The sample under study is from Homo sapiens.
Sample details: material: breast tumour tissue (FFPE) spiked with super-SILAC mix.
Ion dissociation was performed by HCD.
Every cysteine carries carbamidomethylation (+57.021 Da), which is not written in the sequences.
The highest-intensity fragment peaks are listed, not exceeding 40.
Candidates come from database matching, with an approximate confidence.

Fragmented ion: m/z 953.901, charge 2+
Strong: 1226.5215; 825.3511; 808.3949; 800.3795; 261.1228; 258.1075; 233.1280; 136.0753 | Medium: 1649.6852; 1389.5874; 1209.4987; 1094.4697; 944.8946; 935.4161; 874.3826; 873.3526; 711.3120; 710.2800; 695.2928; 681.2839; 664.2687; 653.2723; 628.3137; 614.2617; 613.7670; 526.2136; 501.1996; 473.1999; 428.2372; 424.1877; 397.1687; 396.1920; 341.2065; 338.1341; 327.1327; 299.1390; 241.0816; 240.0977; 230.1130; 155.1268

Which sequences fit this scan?
QEPYYPQQYGHYGYN (confidence 0.90)

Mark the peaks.
653.2723 is y5; 710.2800 is y6; 873.3526 is y7; 501.1996 is y8 2+; 1226.5215 is y10; 613.7670 is y10 2+; 1389.5874 is y11; 695.2928 is y11 2+; 1649.6852 is y13; 825.3511 is y13 2+; 258.1075 is b2; 681.2839 is b5; 1209.4987 is y10-NH3; 240.0977 is b2-H2O; 241.0816 is b2-NH3; 338.1341 is b3-NH3; 664.2687 is b5-NH3; 230.1130 is a2; 944.8946 is parent-H2O 2+; 233.1280 is internal-PY-CO; 261.1228 is internal-PY; 299.1390 is internal-YY-CO; 327.1327 is internal-YY; 424.1877 is internal-PYY; 136.0753 is Y immonium

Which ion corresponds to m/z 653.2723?
The peak at m/z 653.2723 comes from y5, that is, the last 5 residues (HYGYN), charge 1+.

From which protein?
RNA guanine-N7 methyltransferase activating subunit (RAMAC, Q9BTL3), residues 96 to 110 (not unique: other genes encoding it, 1).